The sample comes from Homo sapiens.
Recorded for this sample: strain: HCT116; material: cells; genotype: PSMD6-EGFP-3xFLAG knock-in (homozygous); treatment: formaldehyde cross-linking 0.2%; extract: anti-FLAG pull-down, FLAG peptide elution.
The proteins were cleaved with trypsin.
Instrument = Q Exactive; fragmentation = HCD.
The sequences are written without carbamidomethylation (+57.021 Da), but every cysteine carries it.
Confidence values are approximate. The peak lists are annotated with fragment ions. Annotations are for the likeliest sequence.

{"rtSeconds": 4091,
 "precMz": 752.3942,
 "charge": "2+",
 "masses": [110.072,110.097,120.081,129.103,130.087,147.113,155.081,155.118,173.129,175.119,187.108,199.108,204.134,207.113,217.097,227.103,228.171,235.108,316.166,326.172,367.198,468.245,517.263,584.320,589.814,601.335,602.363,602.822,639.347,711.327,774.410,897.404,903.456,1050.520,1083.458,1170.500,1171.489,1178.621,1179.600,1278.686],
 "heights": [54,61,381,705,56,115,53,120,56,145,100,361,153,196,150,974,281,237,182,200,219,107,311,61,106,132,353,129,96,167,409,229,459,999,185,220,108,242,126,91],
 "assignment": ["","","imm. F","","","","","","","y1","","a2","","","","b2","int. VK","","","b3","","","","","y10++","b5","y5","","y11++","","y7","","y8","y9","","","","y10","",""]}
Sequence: (+26)-AEVKFEGDTLVNR [0.85]
Modifications: an acetaldehyde adduct on the N-terminus | Error: +0.6 ppm | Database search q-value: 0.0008 | Protein match: Green fluorescent protein (GFP, P42212) | Residues: 110-122 | Order not fixed by the main ion series: A1-E2, G7-D8, T9-N12